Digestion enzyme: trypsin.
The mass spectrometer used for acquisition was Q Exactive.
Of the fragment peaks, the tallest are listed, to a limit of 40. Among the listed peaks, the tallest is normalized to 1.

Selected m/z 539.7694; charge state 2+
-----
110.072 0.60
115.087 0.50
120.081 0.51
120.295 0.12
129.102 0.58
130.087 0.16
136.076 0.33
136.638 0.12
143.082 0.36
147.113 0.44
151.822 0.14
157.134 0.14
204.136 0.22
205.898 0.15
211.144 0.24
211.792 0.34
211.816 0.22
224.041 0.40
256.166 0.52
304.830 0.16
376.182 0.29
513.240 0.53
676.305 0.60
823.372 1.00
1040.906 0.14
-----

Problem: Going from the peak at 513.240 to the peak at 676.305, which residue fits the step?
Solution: The difference is 163.065, which corresponds to tyrosine (Y), residue mass 163.063.

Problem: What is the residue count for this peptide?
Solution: Number of residues: 9.

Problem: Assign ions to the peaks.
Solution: y1 (147.113), y3 (376.182), y4 (513.240), y5 (676.305), y6 (823.372), b2 (143.082), b3 (256.166), y1-H2O (129.102), y1-NH3 (130.087), a2 (115.087), imm H (110.072), imm F (120.081), imm Y (136.076)

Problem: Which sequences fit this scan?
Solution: AAIFYHNDK (99%)

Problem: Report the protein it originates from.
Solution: Peptide methionine sulfoxide reductase MsrA (msrA, P54154), residues 99 to 107.

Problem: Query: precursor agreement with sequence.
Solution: Theoretical m/z 539.7694; mass error -0.1 ppm.